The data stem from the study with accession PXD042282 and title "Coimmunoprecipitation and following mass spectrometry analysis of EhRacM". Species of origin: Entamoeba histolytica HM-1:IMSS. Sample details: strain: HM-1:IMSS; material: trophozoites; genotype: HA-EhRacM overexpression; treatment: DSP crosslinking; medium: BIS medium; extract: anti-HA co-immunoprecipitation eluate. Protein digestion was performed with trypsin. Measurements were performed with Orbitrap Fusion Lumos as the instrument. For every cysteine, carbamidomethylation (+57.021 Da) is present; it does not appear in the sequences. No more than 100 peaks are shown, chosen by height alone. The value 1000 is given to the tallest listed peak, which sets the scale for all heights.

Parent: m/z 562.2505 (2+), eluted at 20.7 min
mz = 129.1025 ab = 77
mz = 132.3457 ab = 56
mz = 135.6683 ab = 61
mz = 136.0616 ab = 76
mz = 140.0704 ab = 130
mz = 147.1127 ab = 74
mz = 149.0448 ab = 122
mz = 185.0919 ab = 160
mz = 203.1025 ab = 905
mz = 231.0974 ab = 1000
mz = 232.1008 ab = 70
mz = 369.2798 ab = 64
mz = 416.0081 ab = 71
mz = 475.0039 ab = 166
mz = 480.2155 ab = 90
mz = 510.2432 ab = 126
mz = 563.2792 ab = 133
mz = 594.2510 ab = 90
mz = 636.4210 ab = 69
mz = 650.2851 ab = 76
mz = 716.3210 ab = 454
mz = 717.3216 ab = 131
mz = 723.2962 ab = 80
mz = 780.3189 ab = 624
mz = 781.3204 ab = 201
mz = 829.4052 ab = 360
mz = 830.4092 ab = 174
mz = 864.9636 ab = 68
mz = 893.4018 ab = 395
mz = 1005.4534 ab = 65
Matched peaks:
231.0974	b2
203.1025	a2
780.3189	y7
716.3210	y7-CH4SO
893.4018	y8
829.4052	y8-CH4SO
781.3204	y7 M+1
830.4092	y8-CH4SO M+1
717.3216	y7-CH4SO M+1
480.2155	y4
594.2510	y5
723.2962	y6
129.1025	y1-H2O
147.1127	y1
232.1008	b2 M+1
Peptide matches:
- TEIGENGM[+15.9949]EK - 0.99
PTMs: oxidation on M8; Formula: C44H74N12O20S; Calculated mass: 1122.4863 Da; From protein: Myosin heavy chain (EHI_110180, C4LU72); Order not shown by the fragments: T1-E2, G7-E9